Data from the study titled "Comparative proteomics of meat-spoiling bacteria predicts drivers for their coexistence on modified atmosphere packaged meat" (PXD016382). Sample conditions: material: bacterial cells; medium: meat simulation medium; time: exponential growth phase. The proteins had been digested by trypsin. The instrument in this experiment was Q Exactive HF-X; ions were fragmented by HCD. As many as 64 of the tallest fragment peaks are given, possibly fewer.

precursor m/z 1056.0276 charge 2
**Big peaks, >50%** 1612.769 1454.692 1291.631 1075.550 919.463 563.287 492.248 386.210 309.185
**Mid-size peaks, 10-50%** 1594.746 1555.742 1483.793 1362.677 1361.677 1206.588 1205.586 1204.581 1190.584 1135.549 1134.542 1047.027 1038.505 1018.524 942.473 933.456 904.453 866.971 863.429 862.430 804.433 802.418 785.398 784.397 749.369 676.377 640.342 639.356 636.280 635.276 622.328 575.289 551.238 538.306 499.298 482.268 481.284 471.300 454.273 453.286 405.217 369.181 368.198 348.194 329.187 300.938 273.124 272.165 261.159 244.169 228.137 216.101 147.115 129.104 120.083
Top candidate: LNTGIGTYTN[+0.9840]GVDQLASGSNK (confident, 98%)
Mods: deamidation on N10; Molecular formula: C88H143N25O35; Calculated mass: 2110.0178 Da; Matched intensity: 76%; Bonds covered: 19 of 20; Observed mass: 2110.041 Da; Stretches of unproven order: L1-N2
Labelled peaks:
129.104	y1-H2O
147.115	y1
216.101	internal NT
228.137	b2
261.159	y2
272.165	internal TGI
273.124	internal NTG
329.187	b3
348.194	y3
368.198	b4-H2O
369.181	b4-NH3
386.210	b4
405.217	y4
471.300	a5
481.284	b5-H2O
482.268	b5-NH3
492.248	y5
499.298	b5
538.306	b6-H2O
563.287	y6
639.356	b7-H2O
640.342	b7-NH3
676.377	y7
802.418	b8-H2O
804.433	y8
863.429	y17++
904.453	b9-NH3
919.463	y9
933.456	y19-H2O++
942.473	y19++
1018.524	y10
1047.027	parent-H2O++
1075.550	y11
1190.584	y12
1291.631	y13
1454.692	y14
1555.742	y15
1594.746	y16-H2O
1612.769	y16